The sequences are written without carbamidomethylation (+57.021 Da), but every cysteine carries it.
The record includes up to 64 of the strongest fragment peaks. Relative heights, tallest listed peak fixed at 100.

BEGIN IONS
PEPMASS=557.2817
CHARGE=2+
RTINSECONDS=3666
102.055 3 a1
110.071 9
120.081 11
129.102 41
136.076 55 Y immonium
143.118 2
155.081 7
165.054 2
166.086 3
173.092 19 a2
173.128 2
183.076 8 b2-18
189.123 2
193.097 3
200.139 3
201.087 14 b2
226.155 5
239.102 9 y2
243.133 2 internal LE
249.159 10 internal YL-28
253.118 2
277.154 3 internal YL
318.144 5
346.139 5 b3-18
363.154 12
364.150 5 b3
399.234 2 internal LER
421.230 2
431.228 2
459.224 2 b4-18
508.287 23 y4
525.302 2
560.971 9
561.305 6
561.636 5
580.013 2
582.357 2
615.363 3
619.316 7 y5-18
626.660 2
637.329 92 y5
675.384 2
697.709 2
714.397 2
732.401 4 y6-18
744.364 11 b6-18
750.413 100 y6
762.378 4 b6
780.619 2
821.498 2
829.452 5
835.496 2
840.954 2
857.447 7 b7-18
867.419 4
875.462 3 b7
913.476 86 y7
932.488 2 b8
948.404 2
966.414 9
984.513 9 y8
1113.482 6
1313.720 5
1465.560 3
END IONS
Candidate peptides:
  EAYLERIGY (prob. 99%)
Calculated mass: 1112.5502 Da; Mass error: -1.2 ppm; Bond coverage: 8 of 8; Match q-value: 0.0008; Protein: Arylamine N-acetyltransferase 1 (NAT1, P18440); Protein positions: 4-12; Residues the ladder does not order: none

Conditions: Conditions of this sample: organism: Homo sapiens infected with Mycobacterium bovis BCG; strain: THP-1; material: macrophage-like cells (PMA-differentiated); treatment: infection with BCG-GFP; extract: HLA class I-bound peptides (W6/32 immunoprecipitation); fraction: pooled even HPLC fractions. Digestion: none; peptides measured without protease treatment. Source instrument: Orbitrap Fusion Lumos.